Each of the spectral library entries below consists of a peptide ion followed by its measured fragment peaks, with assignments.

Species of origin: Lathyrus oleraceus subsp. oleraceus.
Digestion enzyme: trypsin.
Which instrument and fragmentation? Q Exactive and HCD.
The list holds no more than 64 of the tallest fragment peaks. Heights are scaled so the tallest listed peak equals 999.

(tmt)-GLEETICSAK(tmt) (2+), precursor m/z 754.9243
120.0808 46
136.0756 24
173.1495 40
175.1189 38
175.1563 21
176.1595 53
186.1528 72
188.1596 125
213.0868 31
215.1391 31 internal TI
218.1501 29
229.1667 30
230.1701 999 cleaved tag
230.1818 31
243.1340 30 internal LE
259.0921 32 internal EE
259.1965 128 a1
287.1915 386 b1
304.1620 29
313.2435 26
342.1289 40
372.1754 25 internal LEE
372.2808 268 a2
376.2755 301 y1
400.2753 225 b2
423.2596 39
447.3130 135 y2
455.2126 22
501.3236 165 a3
529.3177 359 b3
534.3453 147 y3
594.3571 24
630.3676 98 a4
637.3534 251 y4
658.3602 358 b4
658.4155 23
715.3792 31
731.4147 113 a5
741.4019 96 b5-H2O
745.9195 30 precursor-H2O++
750.4373 99 y5
758.4133 33
759.4088 280 b5
844.4939 46 a6
851.4860 98 y6
854.4836 35 b6-H2O
872.4922 116 b6
947.5065 32 a7
975.5029 115 b7
980.5271 66 y7
1034.5356 55 a8
1044.5255 27 b8-H2O
1062.5343 91 b8
1105.5746 29 a9
1109.5693 28 y8
1133.5736 58 b9
1222.6510 39 y9
1279.6758 28
1333.7034 28
1335.7122 28
1336.7040 44
1350.7196 112
1351.7164 178
1354.7250 118
Est. probability: 99%

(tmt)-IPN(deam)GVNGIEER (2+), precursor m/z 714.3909
110.0715 72
112.0871 24 Imm-R-NH3
115.0867 32
116.0708 26
136.0756 63
158.0923 67 y1-NH3
167.0812 26
172.0717 28
173.1495 52
175.1189 190 y1
176.1597 39
186.1529 63
187.0715 22
188.1596 63
195.0762 34
212.1030 30
213.0864 27
216.0976 25
223.0712 19
226.1184 36
229.1667 29
230.1700 999 cleaved tag
230.1818 22
240.0976 77
241.0817 105
258.1082 32
259.0922 29
269.1241 21
270.1081 21 internal PN(deam)G
273.2124 39
276.1665 19
285.1552 22 internal NGI
301.2069 85
304.1612 121 y2
312.1776 42
315.2590 251 a1
328.1617 25 internal GVNG
329.2386 21
341.1806 28
343.2537 169 b1
376.2752 50
386.2599 23
398.1664 24
441.3026 20
469.2965 52
473.7667 27
474.2654 51
529.3196 22
555.3339 72 b3
586.3391 38
597.3552 33
603.3097 41 y5
612.3553 27 b4
625.3301 29
668.3315 21
673.3726 20
856.4195 24 y8-NH3
873.4415 255 y8
882.4858 20 b7
971.4442 24 y9-NH3
988.4714 94 y9
1067.5121 34 y10-H2O
1068.5016 29 y10-NH3
1085.5215 68 y10
Est. probability: 99%

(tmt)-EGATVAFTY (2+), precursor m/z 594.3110
110.0715 129
120.0809 999 Imm-F
136.0757 203 Imm-Y
165.0546 154
176.1070 78
182.0812 355 y1
186.0913 42
188.1597 27
191.1178 56 internal AF-CO
201.0870 19
201.1235 22 internal TV
202.0862 19
208.0965 21
219.1127 48 internal AF
221.1282 78 internal FT-CO
230.1701 282 cleaved tag
231.1125 30 internal FT-H2O
237.1232 84
247.1076 21
249.1232 77 internal FT
252.1088 26
265.1182 58 y2-H2O
271.6606 22
283.1286 166 y2
285.6576 34
293.1129 70
294.1714 34
331.2166 66 a1
359.2124 176 b1
376.2758 76
412.1868 38 y3-H2O
416.2341 123 b2
433.2968 114
458.2786 19
459.2760 114 a3
472.2973 22
487.2712 335 b3
501.7593 42
504.3329 22
529.3178 29
544.2928 156
544.3300 22
558.7797 98
560.3234 155 a4
561.3553 20
570.3083 303 b4-H2O
587.3245 20
588.3187 882 b4
601.3394 35
615.3664 33
615.8242 19
641.3788 21
643.3608 54
659.3926 244 a5
669.3763 130 b5-H2O
686.3982 34
687.3871 618 b5
702.3875 43
730.4315 58 a6
758.4243 439 b6
837.4547 25
865.4480 50
877.4995 22 a7
905.4919 28 b7
Est. probability: 99%

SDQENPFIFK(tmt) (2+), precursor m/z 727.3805
110.0714 54
120.0809 142 Imm-F
133.0607 52
136.0757 122
157.0607 175
167.0815 53
175.0713 101 a2
175.1190 116
181.0607 49
185.0555 44 b2-H2O
185.0921 81
195.0764 64
199.0713 45
203.0662 246 b2
212.1030 82 internal NP
213.0871 59
217.1334 359 internal PF-CO
220.0927 88
226.0821 66
227.0664 80
230.1135 49 internal QE-CO
230.1701 509 cleaved tag
233.1647 54
240.0973 98 internal QE-H2O
241.0817 188
244.0927 175 internal DQ
245.1283 380 internal PF
254.0770 41
255.0609 80
258.1082 161 internal QE
268.0928 44
272.0878 55
288.2030 51
292.0926 45
296.0877 44
313.1137 91 b3-H2O
316.1411 46
325.1177 41
329.2379 43
331.1245 140 b3
331.2084 88
332.1443 57
334.1520 109
338.0977 49
342.1447 63
354.1410 80 internal QEN-H2O
355.1241 99
356.1081 52
358.2126 68 internal PFI
359.1706 101 internal NPF
372.1513 44 internal QEN
376.2754 603 y1
383.1199 61
425.1305 53
430.2860 53
460.1672 111 b4
523.3442 999 y2
636.4281 359 y3
646.3672 46
703.3881 55
783.4958 160 y4
790.4211 76
880.5491 371 y5
1093.5327 40
Est. probability: 99%